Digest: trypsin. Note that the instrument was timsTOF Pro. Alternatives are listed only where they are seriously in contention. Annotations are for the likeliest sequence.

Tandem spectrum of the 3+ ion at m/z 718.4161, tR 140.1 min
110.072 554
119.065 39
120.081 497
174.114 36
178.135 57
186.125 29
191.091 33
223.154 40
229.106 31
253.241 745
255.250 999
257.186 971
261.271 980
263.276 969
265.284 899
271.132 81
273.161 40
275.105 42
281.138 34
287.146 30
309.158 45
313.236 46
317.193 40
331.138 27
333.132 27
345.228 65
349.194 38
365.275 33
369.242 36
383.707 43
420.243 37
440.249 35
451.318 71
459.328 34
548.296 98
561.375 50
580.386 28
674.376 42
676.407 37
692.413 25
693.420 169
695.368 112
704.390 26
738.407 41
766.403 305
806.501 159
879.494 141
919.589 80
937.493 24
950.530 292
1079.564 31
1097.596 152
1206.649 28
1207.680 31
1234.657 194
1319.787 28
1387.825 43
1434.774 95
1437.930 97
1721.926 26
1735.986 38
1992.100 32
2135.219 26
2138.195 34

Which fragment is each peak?
y1 (451.318), y3 (693.420), y4 (806.501), y5 (919.589), y9 (1387.825), b1 (420.243), b2 (548.296), b3 (695.368), b4 (766.403), b5 (879.494), b6 (950.530), b7 (1097.596), b8 (1234.657), b9²⁺ (674.376), y3-NH3 (676.407), b7-H2O (1079.564), a4 (738.407), imm H (110.072), imm F (120.081)

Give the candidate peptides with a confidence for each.
[+304.2071]-DQFALAFHLINQK[+304.2071], high

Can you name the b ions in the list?
b1, b2, b3, b4, b5, b6, b7, b8 and b9.

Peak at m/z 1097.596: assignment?
m/z 1097.596 = b7; the first 7 residues (DQFALAF), charge 1+.

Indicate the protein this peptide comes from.
Epidermal growth factor receptor substrate 15 (Eps15, A0A9J7FEH4), residues 316 to 328.

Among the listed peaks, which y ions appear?
y1, y3, y4, y5 and y9.